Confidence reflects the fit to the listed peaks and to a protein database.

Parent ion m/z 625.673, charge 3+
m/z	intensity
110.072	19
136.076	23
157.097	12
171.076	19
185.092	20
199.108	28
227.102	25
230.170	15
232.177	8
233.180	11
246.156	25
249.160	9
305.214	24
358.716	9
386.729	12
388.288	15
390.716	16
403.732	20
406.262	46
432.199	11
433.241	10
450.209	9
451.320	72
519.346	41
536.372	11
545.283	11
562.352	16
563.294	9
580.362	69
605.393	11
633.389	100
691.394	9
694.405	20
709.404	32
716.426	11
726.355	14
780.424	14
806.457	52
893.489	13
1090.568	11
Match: (tmtpro)-TLNM(ox)TTSPEEK(tmtpro) [0.99]
Modifications: a TMTpro tag on the N-terminus, oxidation on M4 and a TMTpro tag on K11 | Theoretical neutral mass: 1873.9952 Da | Explained intensity: 68% | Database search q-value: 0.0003 | Protein match: GMP synthase [glutamine-hydrolyzing] (GMPS, P49915) | Residues: 326-336 | Organism: Homo sapiens | Order not shown by the fragments: none
Fragment annotation:
int SP-CO 157.097
int SP 185.092
int PE-CO 199.108
int PE 227.102
cleaved tag 305.214
y(4)++ 403.732
b(1)+ 406.262
y(1)+ 451.320
b(2)+ 519.346
y(2)-H2O+ 562.352
y(2)+ 580.362
a(3)+ 605.393
b(3)+ 633.389
y(3)-H2O+ 691.394
y(3)+ 709.404
b(4)-CH4SO+ 716.426
b(4)+ 780.424
y(4)+ 806.457
y(5)+ 893.489

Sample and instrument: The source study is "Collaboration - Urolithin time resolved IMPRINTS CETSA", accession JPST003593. Sample: Homo sapiens. Conditions of this sample: strain: HEK293; material: cells; fraction: 8. Proteins were digested with trypsin. The spectra come from Q Exactive, and fragmentation was by HCD.